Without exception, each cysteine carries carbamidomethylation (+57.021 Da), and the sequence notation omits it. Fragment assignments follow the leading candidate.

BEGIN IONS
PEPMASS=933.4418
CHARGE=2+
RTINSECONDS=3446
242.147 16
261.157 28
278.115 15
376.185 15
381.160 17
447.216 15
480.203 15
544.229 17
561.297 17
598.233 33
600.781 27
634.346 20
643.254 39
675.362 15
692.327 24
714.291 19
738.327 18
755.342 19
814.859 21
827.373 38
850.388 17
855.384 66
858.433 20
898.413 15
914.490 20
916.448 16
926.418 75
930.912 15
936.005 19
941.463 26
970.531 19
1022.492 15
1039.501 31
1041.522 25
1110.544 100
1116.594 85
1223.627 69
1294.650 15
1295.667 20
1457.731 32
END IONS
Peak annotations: {"y_2+": 261.157, "b_3+": 278.115, "y_3+": 376.185, "y_4+": 447.216, "b_6+": 643.254, "y_7+": 692.327, "b_7-H2O+": 738.327, "b_8+": 827.373, "y_8+": 855.384, "y_9+": 926.418, "y_10-NH3+": 1022.492, "y_10+": 1039.501, "y_11+": 1110.544, "y_12+": 1223.627, "y_13+": 1294.650, "y_14+": 1457.731}
Match: YGGMYALALAYSGTAN[Deamidated]NK
Assignment confidence: 0.90
Could also be: YGGMYALALAYSGTANN[Deamidated]K, 0.10
Positional isomers that this scan does not fully resolve.
PTMs: deamidation on N16
Chemical formula: C83H124N20O27S
Monoisotopic mass: 1864.8666 Da
Precursor error: +1.3 ppm
Explained intensity: 53%
Bond coverage: 12 of 17
Order not shown by the fragments: Y1-G3, S12-T14, N17-K18

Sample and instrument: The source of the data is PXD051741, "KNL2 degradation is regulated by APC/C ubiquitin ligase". Sample from Arabidopsis thaliana. Experimental condition: extract: IgG bead affinity purification, in-gel tryptic digest. Enzymatic digestion was performed using trypsin. Instrument: maXis.